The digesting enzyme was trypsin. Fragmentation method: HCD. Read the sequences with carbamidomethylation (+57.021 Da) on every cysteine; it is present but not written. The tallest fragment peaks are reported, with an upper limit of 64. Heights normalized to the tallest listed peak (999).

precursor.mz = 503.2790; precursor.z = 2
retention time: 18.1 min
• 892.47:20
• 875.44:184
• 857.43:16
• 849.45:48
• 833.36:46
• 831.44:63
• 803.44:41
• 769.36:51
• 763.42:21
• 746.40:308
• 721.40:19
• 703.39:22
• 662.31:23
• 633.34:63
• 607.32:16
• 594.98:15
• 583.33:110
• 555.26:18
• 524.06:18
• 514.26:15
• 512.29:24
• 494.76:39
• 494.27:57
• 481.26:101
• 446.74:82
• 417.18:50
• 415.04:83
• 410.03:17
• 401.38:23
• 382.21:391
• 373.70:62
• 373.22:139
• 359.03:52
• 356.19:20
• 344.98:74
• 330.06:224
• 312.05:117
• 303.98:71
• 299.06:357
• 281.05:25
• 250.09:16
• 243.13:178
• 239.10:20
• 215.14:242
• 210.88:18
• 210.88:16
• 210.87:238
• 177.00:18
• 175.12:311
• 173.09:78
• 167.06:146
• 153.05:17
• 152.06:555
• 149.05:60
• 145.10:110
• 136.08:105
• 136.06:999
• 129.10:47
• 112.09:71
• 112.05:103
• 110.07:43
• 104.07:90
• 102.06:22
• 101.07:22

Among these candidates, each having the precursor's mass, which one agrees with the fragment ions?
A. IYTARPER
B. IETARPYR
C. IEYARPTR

Answer: C (IEYARPTR).

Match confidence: 95%
Ion assignments: imm. E = 102.06; imm. R-NH3 = 112.09; imm. Y = 136.08; y(1) = 175.12; a(2) = 215.14; b(2) = 243.13; y(3)-NH3 = 356.19; y(3) = 373.22; y(6)-NH3^2+ = 373.70; y(6)^2+ = 382.21; y(7)^2+ = 446.74; precursor-H2O^2+ = 494.27; precursor-NH3^2+ = 494.76; y(4)-NH3 = 512.29; y(5)-NH3 = 583.33; b(5) = 633.34; y(6)-NH3 = 746.40; y(6) = 763.42; a(7) = 803.44; b(7) = 831.44; y(7)-NH3 = 875.44; y(7) = 892.47